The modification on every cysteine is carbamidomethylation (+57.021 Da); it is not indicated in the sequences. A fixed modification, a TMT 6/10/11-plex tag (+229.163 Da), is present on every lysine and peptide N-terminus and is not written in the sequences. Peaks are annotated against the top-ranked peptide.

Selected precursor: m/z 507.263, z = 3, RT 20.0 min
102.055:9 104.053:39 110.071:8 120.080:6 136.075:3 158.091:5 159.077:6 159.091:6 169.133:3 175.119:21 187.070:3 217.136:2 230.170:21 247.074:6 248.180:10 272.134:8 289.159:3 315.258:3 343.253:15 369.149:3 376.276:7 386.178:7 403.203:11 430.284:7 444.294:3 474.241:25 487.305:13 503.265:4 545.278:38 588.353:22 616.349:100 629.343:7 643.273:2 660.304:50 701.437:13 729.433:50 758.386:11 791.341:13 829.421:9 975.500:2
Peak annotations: [(175.12, "y1 +R"), (289.16, "y2 +N"), (403.20, "y3 +N"), (474.24, "y4 +A"), (545.28, "y5 +A"), (660.30, "y6 +D"), (791.34, "y7 +M"), (343.25, "b1 +L"), (430.28, "b2 +S"), (487.31, "b3 +G"), (616.35, "b4 +E"), (729.43, "b5 +L"), (975.50, "b7 +MD"), (158.09, "y1-NH3"), (272.13, "y2-NH3"), (386.18, "y3-NH3"), (643.27, "y6-NH3"), (315.26, "a1"), (588.35, "a4"), (701.44, "a5"), (159.08, "GE-CO internal"), (187.07, "GE internal"), (247.07, "MD internal"), (102.06, "imm(E)"), (104.05, "imm(M)"), (230.17, "whole tag")]
Assignment: LSGELMDAANNR (0.99)
Mods: only the fixed ones | Molecular formula: C59[13C]4H107N18[15N]O22S | Monoisotopic mass: 1518.7663 Da | Explained intensity: 86% | Backbone bonds with an ion: 11 of 11 | Source protein: Small ribosomal subunit protein uS7 (rpsG, A0A222EY10) | Protein positions: 120-131 | Precursor neutral mass: 1518.767 Da | Residues the ladder does not order: none

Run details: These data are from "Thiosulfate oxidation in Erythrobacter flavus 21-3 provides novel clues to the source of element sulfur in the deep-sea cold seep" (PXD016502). organism=Qipengyuania flava. Experimental condition: strain: 21-3; genome: CP032228; material: cells; genotype: wild type; medium: 2216E marine broth in artificial seawater. Proteins were digested with trypsin. Instrument: Q Exactive Plus; fragmentation: HCD.